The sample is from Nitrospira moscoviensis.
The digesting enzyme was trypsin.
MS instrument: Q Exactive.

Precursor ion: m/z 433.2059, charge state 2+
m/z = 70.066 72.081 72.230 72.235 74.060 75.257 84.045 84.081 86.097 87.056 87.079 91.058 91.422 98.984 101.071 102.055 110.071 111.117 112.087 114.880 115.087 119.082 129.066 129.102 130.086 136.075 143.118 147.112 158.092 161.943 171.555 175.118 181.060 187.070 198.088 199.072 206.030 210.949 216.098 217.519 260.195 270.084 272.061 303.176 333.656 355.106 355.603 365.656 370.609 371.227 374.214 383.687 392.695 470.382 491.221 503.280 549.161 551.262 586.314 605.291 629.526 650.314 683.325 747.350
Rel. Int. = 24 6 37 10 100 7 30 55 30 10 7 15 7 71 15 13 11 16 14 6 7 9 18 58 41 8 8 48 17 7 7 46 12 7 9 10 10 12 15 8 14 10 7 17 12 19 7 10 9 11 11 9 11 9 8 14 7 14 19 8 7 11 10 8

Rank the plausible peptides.
TNM[Oxidation]DQLK 95%

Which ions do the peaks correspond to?
74.060 is a1 | 84.045 is imm(Q-NH3) | 84.081 is imm(K-NH3) | 86.097 is imm(L/I) | 87.056 is imm(N) | 101.071 is imm(Q) | 129.102 is y1-H2O | 130.086 is y1-NH3 | 147.112 is y1 | 198.088 is b2-H2O | 199.072 is b2-NH3 | 216.098 is b2 | 260.195 is y2 | 371.227 is y3-NH3 | 503.280 is y4 | 586.314 is y5-CH4SO | 650.314 is y5

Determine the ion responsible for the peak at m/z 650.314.
m/z 650.314 is identified as y5, representing the last 5 residues (MDQLK), charge 1+.

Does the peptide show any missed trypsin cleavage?
Missed cleavages: none.

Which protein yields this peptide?
Uncharacterized protein (NITMOv2_1768, A0A0K2GB67), residues 113 to 119.